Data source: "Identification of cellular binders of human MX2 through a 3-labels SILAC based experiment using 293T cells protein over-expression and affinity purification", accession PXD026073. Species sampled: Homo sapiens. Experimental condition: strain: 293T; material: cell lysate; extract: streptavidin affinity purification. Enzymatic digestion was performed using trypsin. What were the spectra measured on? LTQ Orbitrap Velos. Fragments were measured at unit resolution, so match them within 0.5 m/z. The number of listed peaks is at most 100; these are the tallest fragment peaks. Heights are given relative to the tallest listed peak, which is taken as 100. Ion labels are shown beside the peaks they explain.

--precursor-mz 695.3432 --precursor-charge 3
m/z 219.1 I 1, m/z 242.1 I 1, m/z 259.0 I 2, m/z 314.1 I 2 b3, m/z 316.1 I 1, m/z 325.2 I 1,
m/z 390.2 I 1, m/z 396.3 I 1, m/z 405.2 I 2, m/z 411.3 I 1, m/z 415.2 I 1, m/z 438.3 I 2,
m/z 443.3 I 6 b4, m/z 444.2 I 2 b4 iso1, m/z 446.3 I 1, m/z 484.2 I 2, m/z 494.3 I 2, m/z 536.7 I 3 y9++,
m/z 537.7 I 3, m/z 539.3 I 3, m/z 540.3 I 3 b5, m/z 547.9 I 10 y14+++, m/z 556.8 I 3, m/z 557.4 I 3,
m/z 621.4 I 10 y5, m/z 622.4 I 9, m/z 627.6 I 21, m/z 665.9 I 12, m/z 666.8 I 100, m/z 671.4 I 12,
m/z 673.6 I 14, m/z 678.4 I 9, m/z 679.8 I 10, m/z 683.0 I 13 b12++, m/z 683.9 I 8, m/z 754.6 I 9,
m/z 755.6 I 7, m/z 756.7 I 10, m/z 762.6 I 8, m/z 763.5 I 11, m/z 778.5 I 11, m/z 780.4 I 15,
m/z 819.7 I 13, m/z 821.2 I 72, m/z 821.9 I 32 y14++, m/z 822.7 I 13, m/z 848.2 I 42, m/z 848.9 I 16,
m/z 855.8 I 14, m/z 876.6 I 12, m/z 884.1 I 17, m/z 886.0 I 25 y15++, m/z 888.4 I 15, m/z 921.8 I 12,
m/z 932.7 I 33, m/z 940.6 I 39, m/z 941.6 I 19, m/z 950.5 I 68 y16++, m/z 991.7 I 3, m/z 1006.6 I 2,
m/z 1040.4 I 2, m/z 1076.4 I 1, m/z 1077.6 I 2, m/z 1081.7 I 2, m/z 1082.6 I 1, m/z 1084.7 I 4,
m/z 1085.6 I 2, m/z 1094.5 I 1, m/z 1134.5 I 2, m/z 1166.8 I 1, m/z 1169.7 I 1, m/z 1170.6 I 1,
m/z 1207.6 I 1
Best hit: ALEEPAVDM[Carbamidomethyl]LHTVTDMVR
Reliability: very weak, 30%
Other candidates: ALEEPAVDMLHTVTD[Carbamidomethyl]MVR, very weak, 15%; ALEEPAVD[Carbamidomethyl]MLHTVTDMVR, very weak, 10%; ALEEPAVDMLHTVTDM[Carbamidomethyl]VR, very weak, 10%
Measured neutral mass: 2083.008 Da